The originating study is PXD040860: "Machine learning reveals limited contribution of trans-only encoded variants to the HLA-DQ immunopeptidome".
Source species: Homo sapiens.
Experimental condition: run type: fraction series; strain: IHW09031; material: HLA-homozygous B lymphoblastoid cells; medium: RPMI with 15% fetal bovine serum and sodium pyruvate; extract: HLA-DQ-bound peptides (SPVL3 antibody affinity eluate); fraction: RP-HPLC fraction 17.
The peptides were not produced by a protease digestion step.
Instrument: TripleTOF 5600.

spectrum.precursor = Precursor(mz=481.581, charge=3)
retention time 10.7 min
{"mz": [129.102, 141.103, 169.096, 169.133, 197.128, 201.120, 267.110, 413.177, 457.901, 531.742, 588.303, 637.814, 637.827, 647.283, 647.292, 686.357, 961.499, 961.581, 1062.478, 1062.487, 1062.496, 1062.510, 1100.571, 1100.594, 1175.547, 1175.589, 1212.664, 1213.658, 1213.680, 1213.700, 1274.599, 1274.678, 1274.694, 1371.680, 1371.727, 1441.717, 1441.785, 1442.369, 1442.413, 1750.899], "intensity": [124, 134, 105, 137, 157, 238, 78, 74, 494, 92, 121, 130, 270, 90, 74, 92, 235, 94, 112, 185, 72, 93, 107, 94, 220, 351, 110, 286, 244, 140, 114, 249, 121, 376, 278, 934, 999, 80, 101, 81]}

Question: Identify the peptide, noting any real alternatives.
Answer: APVISAEKAYHEQ
Confidence: high, 99%
Runners-up: nothing close

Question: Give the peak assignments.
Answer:
457.90  y12+++
1371.68  y12
1175.59  y10
637.83  y11++
1062.49  y9
141.10  a2
588.30  y10++
1274.60  y11
169.10  b2
686.36  y12++
531.74  y9++
647.28  y5
413.18  y3